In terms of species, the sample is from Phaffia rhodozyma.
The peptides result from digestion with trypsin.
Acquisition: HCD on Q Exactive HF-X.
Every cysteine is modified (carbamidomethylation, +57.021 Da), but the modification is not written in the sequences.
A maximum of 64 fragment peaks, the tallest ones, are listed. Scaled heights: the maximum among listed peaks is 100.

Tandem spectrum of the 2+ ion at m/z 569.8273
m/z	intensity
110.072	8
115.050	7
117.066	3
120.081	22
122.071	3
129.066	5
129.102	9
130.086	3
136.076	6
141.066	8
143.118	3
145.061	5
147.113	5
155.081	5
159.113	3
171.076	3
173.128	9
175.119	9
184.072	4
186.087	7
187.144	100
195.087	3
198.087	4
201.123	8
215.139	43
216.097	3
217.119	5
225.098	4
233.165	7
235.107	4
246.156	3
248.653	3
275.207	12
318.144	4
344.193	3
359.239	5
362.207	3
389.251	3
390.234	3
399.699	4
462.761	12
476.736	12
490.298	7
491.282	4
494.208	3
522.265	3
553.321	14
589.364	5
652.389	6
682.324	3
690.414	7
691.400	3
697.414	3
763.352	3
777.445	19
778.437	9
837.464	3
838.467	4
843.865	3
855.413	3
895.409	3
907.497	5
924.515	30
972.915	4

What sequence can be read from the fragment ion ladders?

The precursor appears at m/z 569.8273 with charge 2+; its neutral mass is 1137.640 Da.

Take water plus a proton (19.018) as the start and read the y series from the C-terminus:
y1 147.113: +128.095 = K
y2 275.207: +128.094 = K
y3 389.251: +114.044 = N
y4 490.298: +101.047 = T
y5 589.364: +99.066 = V
y6 690.414: +101.050 = T
y7 777.445: +87.031 = S
y8 924.515: +147.070 = F
Taking the last y ion from MH+ leaves 214.13 = a gap that may be L/I + T (this step gives no order)

b series read N-terminus first; origin at a proton (1.007):
b2 215.139: +214.132 = a gap that may be L/I + T (this step gives no order)
b3 362.207: +147.068 = F

Together the steps give [gap 214.132]FSTVTNKK, with each open stretch written as its mass.

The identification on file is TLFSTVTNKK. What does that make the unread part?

214.132 Da is TL, whose residues add up to 214.132.
The whole peptide comes to 1137.639 Da, against 1137.640 measured.

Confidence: 99%
Fragment assignments:
187.144 a2
215.139 b2
924.515 y8
120.081 imm F
777.445 y7
462.761 y8++
275.207 y2
129.102 y1-H2O
173.128 internal TV-CO
201.123 internal TV
690.414 y6
490.298 y4
589.364 y5
147.113 y1
235.107 internal FS
198.087 internal TN-H2O
362.207 b3
344.193 b3-H2O
130.086 y1-NH3
389.251 y3
216.097 internal TN